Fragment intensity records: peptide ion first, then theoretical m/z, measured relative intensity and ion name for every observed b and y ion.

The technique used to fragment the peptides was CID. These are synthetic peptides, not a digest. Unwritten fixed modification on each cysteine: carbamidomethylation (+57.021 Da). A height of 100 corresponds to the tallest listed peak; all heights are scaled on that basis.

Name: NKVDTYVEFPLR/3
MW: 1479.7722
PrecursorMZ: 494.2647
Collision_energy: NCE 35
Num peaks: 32
171.610 1 b3++
175.119 3 y1
193.132 8 y3++
229.124 7 b4++
243.145 4 b2
266.666 12 y4++
279.648 1 b5++
288.203 4 y2
331.187 11 y5++
342.214 2 b3
361.179 11 b6++
380.721 25 y6++
385.256 45 y3
457.241 3 b4
462.253 6 y7++
475.235 100 b8++
512.777 1 y8++
532.324 65 y4
548.769 22 b9++
558.288 6 b5
597.295 3 b10++
619.824 3 y10++
653.838 1 b11++
661.367 83 y5
683.872 20 y11++
721.352 57 b6
760.435 15 y6
820.420 19 b7
923.499 1 y7
949.463 12 b8
1024.546 1 y8
1096.531 1 b9

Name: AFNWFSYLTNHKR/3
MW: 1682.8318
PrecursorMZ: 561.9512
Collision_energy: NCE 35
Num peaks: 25
175.119 1 y1
219.113 5 b2
277.662 1 y4++
303.214 1 y2
328.185 1 y5++
333.156 3 b3
440.273 1 y3
466.259 2 y7++
509.775 5 y8++
519.235 3 b4
554.316 6 y4
583.309 23 y9++
655.363 1 y5
666.303 1 b5
676.349 27 y10++
691.320 1 b11++
733.370 100 y11++
753.336 1 b6
755.367 1 b12++
806.905 2 y12++
916.399 1 b7
931.511 1 y7
1018.543 1 y8
1130.531 1 b9
1351.691 1 y10

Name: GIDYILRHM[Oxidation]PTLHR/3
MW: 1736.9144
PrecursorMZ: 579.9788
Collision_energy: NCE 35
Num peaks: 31
171.113 2 b2
175.119 2 y1
213.135 1 y3++
286.140 11 b3
312.178 5 y2
312.185 5 y5++
385.703 6 y6++
416.240 2 b7++
425.262 4 y3
449.203 6 b4
454.232 12 y7++
526.310 12 y4
532.283 24 y8++
558.287 78 b9++
562.287 23 b5
588.825 21 y9++
623.362 40 y5
645.367 34 y10++
657.337 2 b11++
675.371 3 b6
713.879 1 b12++
770.398 6 y6
782.409 14 b13++
784.412 100 y12++
831.472 7 b7
907.457 3 y7
968.531 4 b8
1063.558 1 y8
1115.567 1 b9
1313.667 1 b11
1426.751 1 b12

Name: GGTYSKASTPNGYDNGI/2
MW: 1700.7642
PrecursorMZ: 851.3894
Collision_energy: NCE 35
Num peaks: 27
303.166 5 y3
379.161 4 b4
418.193 4 y4
466.193 11 b5
561.265 5 b12++
581.257 7 y5
594.288 20 b6
638.278 19 y6
662.312 8 y13++
665.325 46 b7
700.310 10 b14++
743.844 14 y14++
752.321 90 y7
752.357 90 b8
757.331 20 b15++
785.842 66 b16++
822.879 22 y16++
950.421 100 y9
950.458 100 b10
1037.453 26 y10
1064.501 17 b11
1108.491 29 y11
1121.522 9 b12
1236.585 16 y12
1284.585 31 b13
1323.618 18 y13
1399.612 12 b14

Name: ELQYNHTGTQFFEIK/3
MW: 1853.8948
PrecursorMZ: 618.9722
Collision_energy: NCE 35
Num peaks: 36
195.123 1 y3++
243.134 9 b2
260.197 22 y2
268.658 1 y4++
342.192 9 y5++
371.193 11 b3
389.239 12 y3
393.182 1 b6++
406.221 15 y6++
443.706 2 b7++
456.745 17 y7++
472.217 3 b8++
485.256 5 y8++
522.741 10 b9++
534.256 6 b4
535.779 10 y9++
536.308 58 y4
586.770 16 b10++
604.309 31 y10++
648.299 1 b5
660.304 6 b11++
683.376 100 y5
785.358 4 b6
798.360 67 b13++
811.435 50 y6
854.902 4 b14++
863.433 3 y14++
886.405 1 b7
912.483 11 y7
943.427 1 b8
969.504 8 y8
1044.474 1 b9
1070.552 6 y9
1207.611 1 y10
1319.601 1 b11
1321.654 1 y11

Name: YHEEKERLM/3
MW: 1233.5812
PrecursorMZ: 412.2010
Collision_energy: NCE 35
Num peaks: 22
150.058 6 y1
151.068 1 b2++
210.125 1 y3++
263.142 3 y2
280.111 3 b4++
301.130 26 b2
338.694 13 y5++
344.158 6 b5++
403.215 100 y6++
408.680 1 b6++
419.243 4 y3
430.172 21 b3
467.737 17 y7++
536.266 83 y8++
543.272 10 b8++
548.286 13 y4
559.215 8 b4
676.381 2 y5
687.310 2 b5
805.424 1 y6
816.352 1 b6
934.466 1 y7

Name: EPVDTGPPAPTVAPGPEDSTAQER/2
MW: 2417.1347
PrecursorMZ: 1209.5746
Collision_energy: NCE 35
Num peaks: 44
432.220 1 y3
441.198 1 b4
503.257 2 y4
542.246 1 b5
599.267 1 b6
604.305 1 y5
629.289 1 y12++
691.337 10 y6
696.320 1 b7
729.347 1 y14++
777.873 1 y15++
793.373 1 b8
806.364 3 y7
813.392 1 y16++
861.918 1 y17++
864.410 7 b9
910.445 46 y18++
935.406 1 y8
938.955 14 y19++
961.463 1 b10
1032.459 5 y9
1062.510 1 b11
1089.481 12 y10
1145.053 4 y23++
1161.579 10 b12
1186.533 100 y11
1232.616 12 b13
1257.571 50 y12
1329.668 1 b14
1356.639 6 y13
1386.690 1 b15
1457.687 1 y14
1483.743 1 b16
1554.740 50 y15
1612.785 1 b17
1625.777 2 y16
1722.829 4 y17
1727.812 2 b18
1814.844 1 b19
1819.882 5 y18
1876.904 3 y19
1915.892 1 b20
1977.951 2 y20
1986.929 1 b21

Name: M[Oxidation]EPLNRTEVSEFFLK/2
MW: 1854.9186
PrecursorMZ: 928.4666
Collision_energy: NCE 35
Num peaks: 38
260.197 1 y2
277.085 2 b2
374.138 1 b3
407.265 11 y3
435.242 1 y7++
487.222 1 b4
494.232 3 b8++
543.766 9 b9++
550.287 1 y9++
554.334 23 y4
587.282 7 b10++
601.265 2 b5
628.338 3 y10++
651.803 13 b11++
683.376 9 y5
685.359 5 y11++
725.338 20 b12++
741.901 4 y12++
757.366 7 b6
770.408 18 y6
790.428 100 y13++
798.872 13 b13++
855.414 10 b14++
858.414 4 b7
869.477 17 y7
987.456 19 b8
998.519 3 y8
1086.525 28 b9
1099.567 8 y9
1173.557 12 b10
1255.668 5 y10
1302.599 30 b11
1369.711 2 y11
1449.668 18 b12
1482.795 1 y12
1579.848 6 y13
1596.736 16 b13
1709.820 14 b14

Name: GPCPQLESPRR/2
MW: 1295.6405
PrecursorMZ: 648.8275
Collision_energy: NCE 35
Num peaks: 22
315.112 32 b3
331.220 1 y2
379.219 2 y6++
412.165 3 b4
428.273 12 y3
443.249 2 y7++
491.775 100 y8++
515.305 69 y4
540.224 12 b5
561.772 3 b10++
571.790 44 y9++
620.317 31 y10++
644.347 1 y5
653.308 5 b6
757.432 10 y6
782.350 30 b7
869.382 8 b8
885.490 4 y7
966.435 29 b9
982.543 33 y8
1122.536 41 b10
1142.573 3 y9

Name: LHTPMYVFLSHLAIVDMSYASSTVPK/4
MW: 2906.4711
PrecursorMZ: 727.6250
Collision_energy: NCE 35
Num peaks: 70
244.166 24 y2
251.150 3 b2
266.160 1 y5++
343.234 22 y3
345.195 1 y7++
352.198 1 b3
372.181 2 b6++
421.715 1 b7++
426.727 5 y8++
444.282 5 y4
449.251 2 b4
470.243 3 y9++
480.588 1 b12+++
495.249 2 b8++
504.267 2 b13+++
531.314 19 y5
535.763 3 y10++
541.962 2 b14+++
551.791 1 b9++
573.631 1 y16+++
574.985 7 b15+++
580.291 1 b5
593.276 6 y11++
595.307 4 b10++
602.642 2 y17+++
613.327 2 b16+++
618.346 43 y6
640.336 1 y18+++
657.007 11 b17+++
663.837 3 b11++
686.018 40 b18+++
689.359 56 y19+++
689.383 56 y7
699.353 8 y13++
720.379 4 b12++
734.871 26 y14++
740.372 6 b19+++
743.354 4 b6
755.897 8 b13++
791.413 1 y15++
793.062 25 b21+++
812.439 36 b14++
822.073 4 b22+++
842.423 3 b7
852.446 28 y8
852.767 28 y23+++
859.943 4 y16++
861.974 45 b15++
886.450 3 y24+++
888.778 46 b24+++
903.459 2 y17++
919.487 100 b16++
939.478 12 y9
985.007 24 b17++
989.491 2 b8
1028.523 27 b18++
1033.535 1 y19++
1070.519 1 y10
1083.069 1 y20++
1102.575 1 b9
1110.055 3 b19++
1145.574 2 b20++
1185.546 1 y11
1189.607 3 b10
1232.606 1 b22++
1278.647 1 y23++
1284.614 3 y12
1623.872 1 b14
1722.940 1 b15
1805.910 1 y17

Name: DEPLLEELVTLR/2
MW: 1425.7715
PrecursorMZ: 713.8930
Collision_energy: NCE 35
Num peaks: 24
245.077 2 b2
288.203 4 y2
342.130 3 b3
389.251 21 y3
430.248 1 y7++
455.214 6 b4
488.319 14 y4
543.332 1 y9++
568.298 12 b5
591.858 100 y10++
601.403 9 y5
656.380 2 y11++
697.340 12 b6
730.446 8 y6
826.383 4 b7
859.488 17 y7
939.467 11 b8
972.572 7 y8
1038.535 19 b9
1085.656 1 y9
1139.583 4 b10
1182.709 5 y10
1252.667 2 b11
1311.752 1 y11

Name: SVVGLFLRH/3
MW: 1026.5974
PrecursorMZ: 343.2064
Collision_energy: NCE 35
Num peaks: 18
156.077 1 y1
187.108 10 b2
213.135 1 y3++
286.176 1 b3
286.669 1 y4++
312.178 1 y2
343.198 1 b4
343.211 1 y5++
371.722 5 y6++
421.256 100 y7++
425.262 1 y3
436.771 1 b8++
456.282 1 b5
470.790 1 y8++
572.330 1 y4
603.350 1 b6
685.414 1 y5
742.436 1 y6

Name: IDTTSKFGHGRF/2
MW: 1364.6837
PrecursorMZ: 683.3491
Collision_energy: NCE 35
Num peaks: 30
229.118 4 b2
322.187 13 y2
330.166 2 b3
360.682 1 y6++
379.209 10 y3
397.208 2 b7++
424.730 1 y7++
425.719 3 b8++
431.214 2 b4
468.246 5 y8++
494.248 5 b9++
516.268 6 y4
518.246 7 b5
518.770 13 y9++
522.759 2 b10++
569.294 100 y10++
573.289 33 y5
600.810 31 b11++
626.807 23 y11++
646.341 7 b6
720.358 44 y6
793.409 6 b7
848.453 13 y7
850.430 4 b8
935.485 10 y8
987.489 8 b9
1036.532 3 y9
1044.511 2 b10
1137.580 1 y10
1252.607 1 y11